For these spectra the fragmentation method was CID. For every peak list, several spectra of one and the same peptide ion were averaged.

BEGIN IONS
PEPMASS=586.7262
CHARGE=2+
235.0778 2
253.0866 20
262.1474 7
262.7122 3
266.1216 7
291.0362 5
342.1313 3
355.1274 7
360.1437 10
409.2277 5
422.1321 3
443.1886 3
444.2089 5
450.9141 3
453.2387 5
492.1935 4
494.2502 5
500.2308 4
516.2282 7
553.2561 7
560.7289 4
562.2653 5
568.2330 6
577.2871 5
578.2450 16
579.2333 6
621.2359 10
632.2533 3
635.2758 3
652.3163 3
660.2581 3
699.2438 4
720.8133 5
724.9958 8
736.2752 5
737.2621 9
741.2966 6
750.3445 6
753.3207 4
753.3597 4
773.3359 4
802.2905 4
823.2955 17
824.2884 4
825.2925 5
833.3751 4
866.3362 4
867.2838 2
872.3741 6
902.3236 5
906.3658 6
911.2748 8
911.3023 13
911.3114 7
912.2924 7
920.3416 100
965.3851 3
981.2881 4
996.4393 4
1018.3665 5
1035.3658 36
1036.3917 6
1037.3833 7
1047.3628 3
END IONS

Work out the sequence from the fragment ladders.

Taking the precursor at m/z 586.7262 with its charge of 2+, we get a neutral mass of 1171.438 Da.

In the y series, reading runs from the C-terminus and begins at water plus a proton (19.018):
y2 262.1474: +243.1296 = perhaps D + K, or R + S (order unknown)
y4 492.1935: +230.0461 = tentatively D + D
y5 621.2359: +129.0424 = E
y6 736.2752: +115.0393 = D
y7 823.2955: +87.0203 = S
y8 920.3416: +97.0461 = P
y9 1035.3658: +115.0242 = D
Mass difference, last y ion to MH+: 137.08 = H

b fragments, read from the N-terminus, starting with one proton (1.007):
b2 253.0866: +252.0793 = perhaps D + H (order unknown)
b? 911.3023: +658.2157 = residues not identified by this step
Between the last b ion and the whole peptide (MH+ - H2O): 243.13 = perhaps D + K, or R + S (order unknown)

These singly charged ions give only part of the sequence: HDPSDE[230.0461 Da][243.1296 Da].

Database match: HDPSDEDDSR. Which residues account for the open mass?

DD weighs 230.054, for the gap of 230.0461.
SR weighs 243.133, for the gap of 243.1296.
Calculated mass 1171.438 Da; observed 1171.438 Da.

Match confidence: 0.99
Fragment annotation:
- y8, 920.3416
- y9, 1035.3658
- b2, 253.0866
- y7, 823.2955
- b8, 911.3023
- y3-17, 360.1437
- y5, 621.2359
- y2, 262.1474
- b8 13C, 912.2924
- y6, 736.2752
- y8-18, 902.3236
- y9-17, 1018.3665
- y7 13C2, 825.2925
- y4, 492.1935
- y7 13C, 824.2884
- b2-18, 235.0778